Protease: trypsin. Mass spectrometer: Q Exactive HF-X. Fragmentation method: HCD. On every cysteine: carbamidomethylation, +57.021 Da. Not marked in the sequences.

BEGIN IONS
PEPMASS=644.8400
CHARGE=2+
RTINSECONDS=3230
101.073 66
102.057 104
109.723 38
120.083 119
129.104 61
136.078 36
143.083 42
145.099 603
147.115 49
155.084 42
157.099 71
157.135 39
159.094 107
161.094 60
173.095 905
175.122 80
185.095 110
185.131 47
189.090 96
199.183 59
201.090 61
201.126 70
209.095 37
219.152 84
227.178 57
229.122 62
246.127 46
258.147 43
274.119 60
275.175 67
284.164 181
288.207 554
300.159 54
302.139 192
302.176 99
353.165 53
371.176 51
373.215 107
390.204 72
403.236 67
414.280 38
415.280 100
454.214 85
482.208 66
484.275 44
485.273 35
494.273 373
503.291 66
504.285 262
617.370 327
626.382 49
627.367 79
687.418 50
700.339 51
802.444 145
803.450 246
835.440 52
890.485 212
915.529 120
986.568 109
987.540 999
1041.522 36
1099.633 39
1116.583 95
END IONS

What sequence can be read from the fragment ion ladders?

The precursor's neutral mass is 1287.665 Da, given m/z 644.8400 and charge 2+.

The y series is read from the C-terminus and starts from water plus a proton (19.018):
y1 175.122: +156.104 = R
y2 288.207: +113.085 = L/I
y3 403.236: +115.029 = D
y4 504.285: +101.049 = T
y5 617.370: +113.085 = L/I
y6 803.450: +186.080 = W
y7 890.485: +87.035 = S
y8 987.540: +97.055 = P
y9 1116.583: +129.043 = E
Last y -> MH+ (whole peptide): 172.09 = possibly A + T (order not shown)

For the b series, read from the N-terminus and start from a proton (1.007):
b2 173.095: +172.088 = possibly A + T (order not shown)
b3 302.139: +129.044 = E

What the steps support is [172.088]EPSWLTDLR; they leave the rest open. L stands for leucine or isoleucine, which have the same mass.

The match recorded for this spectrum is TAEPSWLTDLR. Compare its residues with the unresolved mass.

The gap of 172.088 is TA, calculated 172.085.
Calculated mass 1287.646 Da; observed 1287.665 Da.

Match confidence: near certain
Assignments:
987.54: y8
173.10: b2
145.10: a2
288.21: y2
494.27: y8 2+
617.37: y5
504.29: y4
803.45: y6
890.49: y7
302.14: b3
185.10: int. PS
159.09: imm. W
102.06: imm. E
1116.58: y9
175.12: y1
157.10: int. PS-CO
201.13: int. DL-CO
403.24: y3
229.12: int. DL
201.09: int. AE
353.17: int. PSW-H2O
371.18: int. PSW
700.34: int. PSWLTD
155.08: b2-H2O
485.27: y8-H2O 2+